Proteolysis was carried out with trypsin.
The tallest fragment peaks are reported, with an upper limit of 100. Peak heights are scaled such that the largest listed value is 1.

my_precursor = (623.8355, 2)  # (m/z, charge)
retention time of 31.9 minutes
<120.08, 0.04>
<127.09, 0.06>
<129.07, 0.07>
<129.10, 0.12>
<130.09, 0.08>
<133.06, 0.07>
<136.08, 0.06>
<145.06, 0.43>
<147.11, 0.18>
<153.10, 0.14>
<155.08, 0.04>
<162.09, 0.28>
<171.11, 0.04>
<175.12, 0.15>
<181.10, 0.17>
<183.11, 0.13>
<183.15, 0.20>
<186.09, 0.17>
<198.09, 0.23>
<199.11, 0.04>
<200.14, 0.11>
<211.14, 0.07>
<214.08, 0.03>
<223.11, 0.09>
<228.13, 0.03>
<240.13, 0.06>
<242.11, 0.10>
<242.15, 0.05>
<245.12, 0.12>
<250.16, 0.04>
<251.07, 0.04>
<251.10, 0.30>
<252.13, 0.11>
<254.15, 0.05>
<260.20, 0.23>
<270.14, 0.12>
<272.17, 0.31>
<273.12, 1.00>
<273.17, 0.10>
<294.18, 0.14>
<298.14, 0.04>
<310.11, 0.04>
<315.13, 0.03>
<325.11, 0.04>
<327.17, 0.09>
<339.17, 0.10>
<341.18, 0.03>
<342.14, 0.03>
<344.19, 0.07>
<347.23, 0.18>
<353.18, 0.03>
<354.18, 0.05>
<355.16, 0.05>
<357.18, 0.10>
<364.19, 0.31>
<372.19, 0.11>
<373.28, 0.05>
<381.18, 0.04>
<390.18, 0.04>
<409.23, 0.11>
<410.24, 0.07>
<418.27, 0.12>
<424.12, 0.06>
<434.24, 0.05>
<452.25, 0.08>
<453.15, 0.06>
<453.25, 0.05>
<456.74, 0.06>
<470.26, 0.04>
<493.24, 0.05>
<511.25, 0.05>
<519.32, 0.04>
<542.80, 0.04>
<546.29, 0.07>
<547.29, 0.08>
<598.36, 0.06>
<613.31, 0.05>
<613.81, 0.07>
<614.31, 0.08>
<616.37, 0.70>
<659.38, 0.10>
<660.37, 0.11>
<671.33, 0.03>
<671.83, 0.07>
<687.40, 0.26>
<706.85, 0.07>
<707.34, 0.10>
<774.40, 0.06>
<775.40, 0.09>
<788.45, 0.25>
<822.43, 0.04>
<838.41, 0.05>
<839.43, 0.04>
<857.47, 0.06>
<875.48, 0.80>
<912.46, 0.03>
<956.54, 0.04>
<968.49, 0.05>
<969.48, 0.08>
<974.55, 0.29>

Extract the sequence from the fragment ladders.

Since the precursor at m/z 623.8355 has charge 2+, its neutral mass is 1245.656 Da.

y-ion ladder, read starting at the C-terminus, from H2O plus a proton (19.018):
y1 147.11: +128.09 = K
y2 260.20: +113.09 = L/I
y3 347.23: +87.03 = S
y4 418.27: +71.04 = A
y5 519.32: +101.05 = T
y6 616.37: +97.05 = P
y7 687.40: +71.03 = A
y8 788.45: +101.05 = T
y9 875.48: +87.03 = S
y10 974.55: +99.07 = V
Delta (MH+ - last y): 272.11 = residues not identified by this step

b ladder as read from the N-terminus, with a proton (1.007) as the base:
b2 145.06: +144.05 = maybe G + S; order not shown
b3 273.12: +128.06 = Q
b4 372.19: +99.07 = V

Sequence with mass gaps: [144.05]QVSTAPTASLK. I and L are not distinguished.

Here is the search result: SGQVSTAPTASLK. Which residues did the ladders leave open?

144.05: SG, 144.053 by calculation
Whole peptide: calculated 1245.656 Da, measured 1245.656.

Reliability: 99%
Interpreted peaks:
273.12	b3
875.48	y9
616.37	y6
145.06	b2
974.55	y10
687.40	y7
788.45	y8
260.20	y2
147.11	y1
347.23	y3
181.10	PT-H2O internal
186.09	GQ internal
129.10	y1-H2O
270.14	TAP internal
245.12	a3
418.27	y4
372.19	b4
200.14	QV-CO internal
252.13	TAP-H2O internal
357.18	STAP internal
130.09	y1-NH3
344.19	a4
857.47	y9-H2O
598.36	y6-H2O
354.18	b4-H2O
355.16	b4-NH3
470.26	PTASL internal
199.11	PT internal
519.32	y5
956.54	y10-H2O
171.11	PT-CO internal
542.80	y11-H2O^2+
341.18	APTA internal
228.13	QV internal